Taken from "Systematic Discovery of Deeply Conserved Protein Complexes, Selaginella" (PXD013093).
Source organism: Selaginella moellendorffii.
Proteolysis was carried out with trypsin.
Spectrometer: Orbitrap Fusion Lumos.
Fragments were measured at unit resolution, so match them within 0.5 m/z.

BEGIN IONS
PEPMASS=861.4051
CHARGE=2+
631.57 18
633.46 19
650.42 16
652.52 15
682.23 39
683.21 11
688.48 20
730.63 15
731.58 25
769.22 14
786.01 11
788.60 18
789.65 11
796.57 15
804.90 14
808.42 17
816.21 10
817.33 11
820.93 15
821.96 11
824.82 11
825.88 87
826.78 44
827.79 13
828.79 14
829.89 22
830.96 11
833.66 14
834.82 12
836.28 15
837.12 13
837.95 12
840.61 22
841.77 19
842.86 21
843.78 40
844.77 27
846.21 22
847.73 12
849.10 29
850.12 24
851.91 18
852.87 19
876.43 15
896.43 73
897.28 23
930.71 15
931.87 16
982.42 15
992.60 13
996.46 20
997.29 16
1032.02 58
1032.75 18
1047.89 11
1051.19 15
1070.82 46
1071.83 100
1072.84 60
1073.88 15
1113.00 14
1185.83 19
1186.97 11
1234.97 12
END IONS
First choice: IFEM[Oxidation]DPDQVDDLIR
Reliability: 0.90
Explained intensity: 3%
Backbone bonds with an ion: 1 of 13
Residues the ladder does not order: I1-D5, P6-R14
Fragment matches: y9+ = 1070.82